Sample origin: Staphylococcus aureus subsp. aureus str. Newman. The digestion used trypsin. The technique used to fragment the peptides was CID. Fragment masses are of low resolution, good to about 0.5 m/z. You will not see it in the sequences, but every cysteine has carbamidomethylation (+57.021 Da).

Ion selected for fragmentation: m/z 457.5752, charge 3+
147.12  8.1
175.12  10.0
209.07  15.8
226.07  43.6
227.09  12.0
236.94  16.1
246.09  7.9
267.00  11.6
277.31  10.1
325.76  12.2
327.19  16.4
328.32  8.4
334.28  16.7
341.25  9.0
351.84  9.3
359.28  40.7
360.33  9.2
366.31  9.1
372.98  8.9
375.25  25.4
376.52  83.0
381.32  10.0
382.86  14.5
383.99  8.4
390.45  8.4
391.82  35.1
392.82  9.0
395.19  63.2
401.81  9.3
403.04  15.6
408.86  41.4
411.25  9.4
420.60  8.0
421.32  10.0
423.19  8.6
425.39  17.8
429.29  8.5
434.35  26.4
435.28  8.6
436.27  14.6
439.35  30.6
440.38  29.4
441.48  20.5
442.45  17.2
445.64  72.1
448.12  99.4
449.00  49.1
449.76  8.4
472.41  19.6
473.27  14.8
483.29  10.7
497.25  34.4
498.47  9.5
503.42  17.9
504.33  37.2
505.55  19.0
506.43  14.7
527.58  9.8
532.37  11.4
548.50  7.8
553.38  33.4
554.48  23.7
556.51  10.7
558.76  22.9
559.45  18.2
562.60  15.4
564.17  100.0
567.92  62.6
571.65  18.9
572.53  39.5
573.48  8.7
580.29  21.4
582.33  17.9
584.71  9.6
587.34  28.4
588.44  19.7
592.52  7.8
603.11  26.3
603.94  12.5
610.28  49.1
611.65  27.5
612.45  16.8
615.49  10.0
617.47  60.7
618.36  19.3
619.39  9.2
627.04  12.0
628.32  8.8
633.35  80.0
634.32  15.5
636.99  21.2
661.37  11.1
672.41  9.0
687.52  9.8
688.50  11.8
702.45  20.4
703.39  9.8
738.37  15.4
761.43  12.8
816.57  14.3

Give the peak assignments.
175.12 = y1, 375.25 = y3, 381.32 = y6++, 434.35 = b7++, 497.25 = b4, 503.42 = y8++, 504.33 = y4, 567.92 = y9++, 610.28 = b5, 617.47 = y10++, 633.35 = y5, 634.32 = y5 M+1, 738.37 = b6, 761.43 = y6

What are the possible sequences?
  HVEMLKEESIR	secure, 99%

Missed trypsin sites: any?
Uncut after K6; total 1.

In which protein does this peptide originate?
Uncharacterized protein (NWMN_0039, A0A0H3K673), residues 487 to 497.

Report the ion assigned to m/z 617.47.
m/z 617.47 represents y10++, namely the last 10 residues (VEMLKEESIR), charge 2+.